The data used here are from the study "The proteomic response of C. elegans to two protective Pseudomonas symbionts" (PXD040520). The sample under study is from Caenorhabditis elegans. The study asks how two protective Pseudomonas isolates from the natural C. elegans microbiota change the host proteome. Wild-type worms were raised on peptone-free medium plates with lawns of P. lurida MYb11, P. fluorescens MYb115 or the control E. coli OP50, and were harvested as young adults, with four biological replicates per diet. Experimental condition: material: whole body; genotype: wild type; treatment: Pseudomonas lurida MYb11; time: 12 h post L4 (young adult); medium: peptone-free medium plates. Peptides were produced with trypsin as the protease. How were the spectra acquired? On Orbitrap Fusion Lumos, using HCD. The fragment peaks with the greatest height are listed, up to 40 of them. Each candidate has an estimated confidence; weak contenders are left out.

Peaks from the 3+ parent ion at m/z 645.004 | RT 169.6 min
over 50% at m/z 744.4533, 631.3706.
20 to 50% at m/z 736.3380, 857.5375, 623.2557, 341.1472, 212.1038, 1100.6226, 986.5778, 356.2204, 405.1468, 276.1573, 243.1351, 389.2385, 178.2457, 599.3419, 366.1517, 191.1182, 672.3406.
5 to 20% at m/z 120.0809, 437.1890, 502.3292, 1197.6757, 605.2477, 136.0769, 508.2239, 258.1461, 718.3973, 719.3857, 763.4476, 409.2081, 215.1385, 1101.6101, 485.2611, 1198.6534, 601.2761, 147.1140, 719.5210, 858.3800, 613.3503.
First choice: AFM(ox)AADLPNELIELLEK
Certainty: 0.99
Competing matches: none found
Molecular formula: C87H141N19O28S | Share of listed intensity explained: 85% | Backbone bonds with an ion: 14 of 16 | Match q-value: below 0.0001 | Observed mass: 1931.990 Da
Peak assignments:
| m/z | ion |
|---|---|
| 120.0809 | immonium F |
| 147.1140 | y1 |
| 191.1182 | a2 |
| 212.1038 | int. PN |
| 215.1385 | int. EL-CO |
| 243.1351 | int. EL |
| 258.1461 | y2-H2O |
| 276.1573 | y2 |
| 341.1472 | int. PNE |
| 356.2204 | int. ELI |
| 366.1517 | b3 |
| 389.2385 | y3 |
| 405.1468 | int. M(ox)AAD |
| 437.1890 | b4 |
| 485.2611 | int. ELIE |
| 502.3292 | y4 |
| 508.2239 | b5 |
| 599.3419 | y10²⁺ |
| 605.2477 | b6-H2O |
| 613.3503 | y5-H2O |
| 623.2557 | b6 |
| 631.3706 | y5 |
| 672.3406 | b7-CH4SO |
| 736.3380 | b7 |
| 744.4533 | y6 |
| 857.5375 | y7 |
| 986.5778 | y8 |
| 1100.6226 | y9 |
| 1197.6757 | y10 |